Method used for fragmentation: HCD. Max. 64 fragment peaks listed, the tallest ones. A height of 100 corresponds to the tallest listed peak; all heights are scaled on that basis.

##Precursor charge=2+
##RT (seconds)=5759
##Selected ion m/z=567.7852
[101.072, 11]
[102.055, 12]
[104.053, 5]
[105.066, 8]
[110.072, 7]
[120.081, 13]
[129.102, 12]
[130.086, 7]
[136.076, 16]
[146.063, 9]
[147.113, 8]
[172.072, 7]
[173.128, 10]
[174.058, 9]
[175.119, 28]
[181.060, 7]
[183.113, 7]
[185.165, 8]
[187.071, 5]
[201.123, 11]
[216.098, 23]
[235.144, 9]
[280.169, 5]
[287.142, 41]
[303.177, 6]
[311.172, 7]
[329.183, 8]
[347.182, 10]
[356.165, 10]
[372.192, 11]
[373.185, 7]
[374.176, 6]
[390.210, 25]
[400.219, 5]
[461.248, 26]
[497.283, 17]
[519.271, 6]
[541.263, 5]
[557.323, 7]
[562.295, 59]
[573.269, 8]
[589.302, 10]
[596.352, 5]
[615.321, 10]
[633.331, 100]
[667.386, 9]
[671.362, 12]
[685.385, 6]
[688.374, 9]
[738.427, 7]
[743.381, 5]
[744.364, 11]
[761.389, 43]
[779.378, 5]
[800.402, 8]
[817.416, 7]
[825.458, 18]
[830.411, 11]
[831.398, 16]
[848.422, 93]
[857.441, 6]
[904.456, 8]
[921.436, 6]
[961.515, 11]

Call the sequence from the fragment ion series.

The precursor appears at m/z 567.7852 with charge 2+; its neutral mass is 1133.556 Da.

We read the y series from the C-terminus, starting from water plus a proton (19.018):
y1 175.119: +156.101 = R
y2 303.177: +128.058 = Q
y3 390.210: +87.033 = S
y4 461.248: +71.038 = A
y5 562.295: +101.047 = T
y6 633.331: +71.036 = A
y7 761.389: +128.058 = Q
y8 848.422: +87.033 = S
y9 961.515: +113.093 = L/I
What is left from the last y ion to MH+: 173.05 = M with the terminal +42.01

b ions, from the N-terminus, starting at a proton (1.007):
b1 174.058: +173.051 = M with the terminal +42.01
b2 287.142: +113.084 = L/I
b3 374.176: +87.034 = S
b5 573.269: +199.093 = a mass that would fit A + Q

Assigned peptide [Acetyl]-MISQATASQR, theoretical mass 1133.550 Da. The masses do not tell L from I, so that choice is not read from the ladders.

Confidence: firm, 99%
Marked peaks: [(101.072, "Imm-Q"), (104.053, "Imm-M"), (146.063, "a1"), (173.128, "int(IS-CO)"), (174.058, "b1"), (175.119, "y1"), (183.113, "int(IS-H2O)"), (201.123, "int(IS)"), (216.098, "int(SQ)"), (287.142, "b2"), (303.177, "y2"), (311.172, "int(ISQ-H2O)"), (329.183, "int(ISQ)"), (356.165, "b3-H2O"), (373.185, "y3-NH3"), (374.176, "b3"), (390.210, "y3"), (400.219, "int(ISQA)"), (461.248, "y4"), (562.295, "y5"), (573.269, "b5"), (615.321, "y6-H2O"), (633.331, "y6"), (743.381, "y7-H2O"), (744.364, "y7-NH3"), (761.389, "y7"), (830.411, "y8-H2O"), (831.398, "y8-NH3"), (848.422, "y8"), (961.515, "y9")]